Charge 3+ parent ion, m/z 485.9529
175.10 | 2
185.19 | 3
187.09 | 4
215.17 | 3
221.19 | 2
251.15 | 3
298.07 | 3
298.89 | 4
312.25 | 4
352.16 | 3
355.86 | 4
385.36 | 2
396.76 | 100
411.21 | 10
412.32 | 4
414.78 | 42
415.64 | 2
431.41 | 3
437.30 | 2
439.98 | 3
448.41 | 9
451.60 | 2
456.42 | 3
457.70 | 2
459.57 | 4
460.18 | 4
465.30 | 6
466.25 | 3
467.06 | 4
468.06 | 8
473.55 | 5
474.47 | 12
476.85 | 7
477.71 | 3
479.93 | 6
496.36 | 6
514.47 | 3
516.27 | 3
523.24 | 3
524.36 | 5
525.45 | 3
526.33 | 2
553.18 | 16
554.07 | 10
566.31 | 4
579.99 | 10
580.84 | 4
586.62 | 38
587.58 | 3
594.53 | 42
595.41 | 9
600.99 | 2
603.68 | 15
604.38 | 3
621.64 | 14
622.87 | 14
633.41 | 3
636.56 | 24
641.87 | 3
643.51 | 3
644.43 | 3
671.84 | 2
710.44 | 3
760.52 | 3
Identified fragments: y1 175.10 | b2 215.17 | y2 312.25 | b3 352.16 | y3 411.21 | y11^3 414.78 | b4 465.30 | y9^2 496.36 | y4 524.36 | y10^2 553.18 | y5 595.41 | y11^2 621.64 | b6 633.41 | y6 710.44
Peptide call: LTHLPALDALVHR (prob. 99%)
Precursor neutral mass: 1454.837 Da | Order not shown by the fragments: L1-T2, P5-A6

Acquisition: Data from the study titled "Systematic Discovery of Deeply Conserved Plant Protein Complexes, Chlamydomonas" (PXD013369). Origin (species): Chlamydomonas reinhardtii. Sample details: run type: fraction series; strain: UTEX 2337 (cell wall-less); material: whole cells; extract: nuclear extract (CelLytic PN kit); method: size exclusion fractionation (BioSep-SEC-s4000), Orbitrap Fusion; fraction: 27. The enzyme used for digestion was trypsin. Fragment tolerance: 0.5 m/z.